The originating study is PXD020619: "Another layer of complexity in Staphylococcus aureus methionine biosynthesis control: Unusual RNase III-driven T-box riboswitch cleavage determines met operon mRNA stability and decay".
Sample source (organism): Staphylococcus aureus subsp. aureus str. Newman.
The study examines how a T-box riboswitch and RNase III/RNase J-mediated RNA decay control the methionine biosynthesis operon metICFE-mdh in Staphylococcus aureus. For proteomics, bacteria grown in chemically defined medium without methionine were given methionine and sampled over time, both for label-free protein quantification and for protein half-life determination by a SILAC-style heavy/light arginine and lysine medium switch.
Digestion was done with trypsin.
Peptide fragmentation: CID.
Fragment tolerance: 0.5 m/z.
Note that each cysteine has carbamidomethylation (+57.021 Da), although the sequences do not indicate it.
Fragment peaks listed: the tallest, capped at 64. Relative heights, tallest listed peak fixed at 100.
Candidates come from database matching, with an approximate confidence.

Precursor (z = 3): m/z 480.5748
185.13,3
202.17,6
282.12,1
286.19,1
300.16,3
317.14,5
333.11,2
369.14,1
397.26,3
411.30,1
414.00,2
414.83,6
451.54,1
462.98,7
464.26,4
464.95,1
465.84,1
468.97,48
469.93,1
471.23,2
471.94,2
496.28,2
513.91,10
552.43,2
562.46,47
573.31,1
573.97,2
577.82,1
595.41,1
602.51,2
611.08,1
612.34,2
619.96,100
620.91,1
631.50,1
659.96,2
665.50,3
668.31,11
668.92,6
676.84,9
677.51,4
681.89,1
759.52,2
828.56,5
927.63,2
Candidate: SNDPVVYLEHMK[Label:13C(6)15N(2)]
Est. probability: 0.99
Modified residues: a heavy SILAC label on K12 | Molecular formula: C57[13C]6H98N14[15N]2O20S | Theoretical neutral mass: 1438.7006 Da | Precursor error: +1.4 ppm | Matched intensity: 69% | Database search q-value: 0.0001 | Neutral mass: 1438.703 Da
Assignments: 552.43: y4; 665.50: y5; 828.56: y6; 414.83: y6 2+; 927.63: y7; 464.26: y7 2+; 513.91: y8 2+; 562.46: y9 2+; 619.96: y10 2+; 676.84: y11 2+; 202.17: b2; 317.14: b3; 612.34: b6; 185.13: b2-NH3; 300.16: b3-NH3; 397.26: b4-NH3; 668.31: y11-H2O 2+ or y11-NH3 2+